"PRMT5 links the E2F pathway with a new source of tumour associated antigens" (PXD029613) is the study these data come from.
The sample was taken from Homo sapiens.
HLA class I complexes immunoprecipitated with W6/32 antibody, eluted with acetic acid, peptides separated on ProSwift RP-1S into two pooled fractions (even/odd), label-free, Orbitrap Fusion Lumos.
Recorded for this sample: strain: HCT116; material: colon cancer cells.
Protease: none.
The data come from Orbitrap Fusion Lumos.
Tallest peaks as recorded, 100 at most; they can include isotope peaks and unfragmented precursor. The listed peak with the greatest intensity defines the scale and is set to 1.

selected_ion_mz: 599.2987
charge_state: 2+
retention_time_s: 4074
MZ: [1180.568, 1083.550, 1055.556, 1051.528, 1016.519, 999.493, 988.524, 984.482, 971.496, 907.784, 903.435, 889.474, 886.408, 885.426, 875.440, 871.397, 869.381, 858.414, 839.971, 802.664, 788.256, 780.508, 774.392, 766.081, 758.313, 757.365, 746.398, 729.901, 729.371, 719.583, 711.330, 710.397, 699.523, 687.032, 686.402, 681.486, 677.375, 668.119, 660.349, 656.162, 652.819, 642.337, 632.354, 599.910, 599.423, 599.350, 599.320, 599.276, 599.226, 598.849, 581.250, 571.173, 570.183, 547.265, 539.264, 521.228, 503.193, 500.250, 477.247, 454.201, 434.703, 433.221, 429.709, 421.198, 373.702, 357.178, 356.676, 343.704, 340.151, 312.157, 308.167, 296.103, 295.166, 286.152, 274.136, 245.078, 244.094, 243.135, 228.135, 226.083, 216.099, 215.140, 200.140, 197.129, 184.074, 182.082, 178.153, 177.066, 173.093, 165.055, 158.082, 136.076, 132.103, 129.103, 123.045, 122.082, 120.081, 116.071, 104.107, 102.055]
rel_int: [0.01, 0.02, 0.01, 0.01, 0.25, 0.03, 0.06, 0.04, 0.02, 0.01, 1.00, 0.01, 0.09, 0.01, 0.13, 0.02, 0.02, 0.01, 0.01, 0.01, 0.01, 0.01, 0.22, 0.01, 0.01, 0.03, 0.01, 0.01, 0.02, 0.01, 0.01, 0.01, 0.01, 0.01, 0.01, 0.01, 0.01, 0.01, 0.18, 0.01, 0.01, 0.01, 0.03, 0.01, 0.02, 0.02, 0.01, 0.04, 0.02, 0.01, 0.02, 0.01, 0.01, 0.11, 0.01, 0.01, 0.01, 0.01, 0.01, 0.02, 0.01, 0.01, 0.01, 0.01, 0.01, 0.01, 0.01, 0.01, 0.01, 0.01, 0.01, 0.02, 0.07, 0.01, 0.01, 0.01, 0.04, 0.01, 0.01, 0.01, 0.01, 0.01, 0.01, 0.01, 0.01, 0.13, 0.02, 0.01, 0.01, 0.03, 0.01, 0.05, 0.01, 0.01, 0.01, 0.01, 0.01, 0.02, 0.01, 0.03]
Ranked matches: {"REFNLNELY": "almost certain"}
Mods: none; Chemical formula: C54H80N14O17; Theoretical neutral mass: 1196.5826 Da; Intensity explained: 81%; Bond coverage: 7 of 8; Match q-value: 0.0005; Protein's organism: Homo sapiens; Observed mass: 1196.583 Da; Order taken from the database: R1-E2
Marked peaks: 903.44: b7, 1016.52: b8, 774.39: b6, 660.35: b5, 875.44: a7, 182.08: y1, 547.27: b4, 886.41: b7-NH3, 295.17: y2, 988.52: a8, 136.08: imm(Y), 244.09: NE internal, 757.37: b6-NH3, 632.35: a5, 999.49: b8-NH3, 102.06: imm(E), 226.08: NE-H2O internal, 521.23: y4-NH3, 433.22: b3, 357.18: LNE internal, 215.14: EL-CO internal, 120.08: imm(F), 228.14: NL internal, 243.14: EL internal, 286.15: b2, 500.25: b8-NH3++, 885.43: b7-H2O, 274.14: b4++, 746.40: a6, 642.34: b5-H2O, 216.10: NE-CO internal, 200.14: NL-CO internal